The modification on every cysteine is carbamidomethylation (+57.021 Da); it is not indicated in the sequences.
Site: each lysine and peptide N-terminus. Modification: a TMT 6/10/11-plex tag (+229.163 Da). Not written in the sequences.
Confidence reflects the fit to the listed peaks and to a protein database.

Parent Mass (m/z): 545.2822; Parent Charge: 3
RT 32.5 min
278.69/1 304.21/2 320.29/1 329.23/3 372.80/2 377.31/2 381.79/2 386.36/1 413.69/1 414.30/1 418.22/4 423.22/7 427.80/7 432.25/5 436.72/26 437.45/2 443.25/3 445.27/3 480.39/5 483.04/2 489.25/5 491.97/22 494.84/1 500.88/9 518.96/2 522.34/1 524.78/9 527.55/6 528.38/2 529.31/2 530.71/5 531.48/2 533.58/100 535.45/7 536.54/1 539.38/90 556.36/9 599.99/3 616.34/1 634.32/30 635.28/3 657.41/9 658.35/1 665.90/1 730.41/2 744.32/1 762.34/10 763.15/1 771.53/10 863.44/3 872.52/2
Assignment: NVLTNTQSENER
Estimated confidence: 0.99
Lower-ranked matches: n/a
Chemical formula: C63[13C]4H113N20[15N]O26; Backbone bonds with an ion: 8 of 11; Protein match: Protein bicaudal D homolog 2 (BICD2, Q8TD16)
Assignments: 418.22 y(3), 634.32 y(5), 762.34 y(6), 863.44 y(7), 432.25 y(7)++, 489.25 y(8)++, 443.25 b(2), 556.36 b(3), 657.41 b(4), 771.53 b(5), 872.52 b(6), 436.72 b(6)++, 500.88 b(7)++, 730.41 b(11)++, 423.22 y(7)-H2O++, 530.71 y(9)-H2O++, 427.80 b(6)-H2O++, 491.97 b(7)-H2O++, 535.45 b(8)-H2O++, 599.99 b(9)-H2O++, 635.28 y(5) isotope, 658.35 b(4) isotope, 763.15 y(6) isotope

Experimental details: Species of origin: Homo sapiens. The sample: fraction: 17. Protein digestion was performed with trypsin. Fragmentation: CID; instrument: Orbitrap Fusion Lumos. Fragment m/z values are accurate only to about 0.5.